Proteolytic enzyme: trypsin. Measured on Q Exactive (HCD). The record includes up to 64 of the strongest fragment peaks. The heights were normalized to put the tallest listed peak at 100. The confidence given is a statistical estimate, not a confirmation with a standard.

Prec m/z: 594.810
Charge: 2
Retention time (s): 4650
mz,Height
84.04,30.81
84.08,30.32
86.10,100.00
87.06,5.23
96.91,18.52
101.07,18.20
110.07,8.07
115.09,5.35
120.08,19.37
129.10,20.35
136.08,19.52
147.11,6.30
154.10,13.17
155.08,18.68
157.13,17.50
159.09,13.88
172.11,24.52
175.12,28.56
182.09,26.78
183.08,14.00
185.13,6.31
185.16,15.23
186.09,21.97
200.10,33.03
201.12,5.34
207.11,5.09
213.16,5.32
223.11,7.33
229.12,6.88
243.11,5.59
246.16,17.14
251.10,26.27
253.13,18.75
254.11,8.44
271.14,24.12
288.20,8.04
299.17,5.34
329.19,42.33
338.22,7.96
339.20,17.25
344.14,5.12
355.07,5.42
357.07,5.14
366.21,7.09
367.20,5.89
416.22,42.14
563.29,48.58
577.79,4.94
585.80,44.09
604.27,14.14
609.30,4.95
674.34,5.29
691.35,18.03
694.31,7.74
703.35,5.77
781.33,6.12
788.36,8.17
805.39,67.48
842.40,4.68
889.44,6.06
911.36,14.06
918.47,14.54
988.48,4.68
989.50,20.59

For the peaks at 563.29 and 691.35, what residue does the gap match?
The two peaks differ by 128.06; this matches glutamine (Q), residue mass 128.06.

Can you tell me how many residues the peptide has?
Its length is 11 residues.

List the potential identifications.
1. QAAINQFSPGR	secure, 99%

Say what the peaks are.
[(86.10, "imm. L/I"), (805.39, "y7"), (563.29, "y5"), (585.80, "parent-H2O++"), (329.19, "y3"), (416.22, "y4"), (200.10, "b2"), (84.04, "imm. Q-NH3"), (175.12, "y1"), (182.09, "b2-H2O"), (172.11, "a2"), (271.14, "b3"), (989.50, "y9"), (120.08, "imm. F"), (253.13, "b3-H2O"), (155.08, "internal PG"), (101.07, "a1"), (691.35, "y6"), (157.13, "internal AI-CO"), (918.47, "y8"), (183.08, "b2-NH3"), (254.11, "b3-NH3"), (788.36, "y7-NH3"), (366.21, "b4-H2O"), (185.13, "internal AI"), (367.20, "b4-NH3"), (243.11, "internal NQ"), (299.17, "internal AIN"), (674.34, "y6-NH3"), (87.06, "imm. N"), (609.30, "b6-NH3")]

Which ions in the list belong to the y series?
y1, y3, y4, y5, y6, y7, y8 and y9.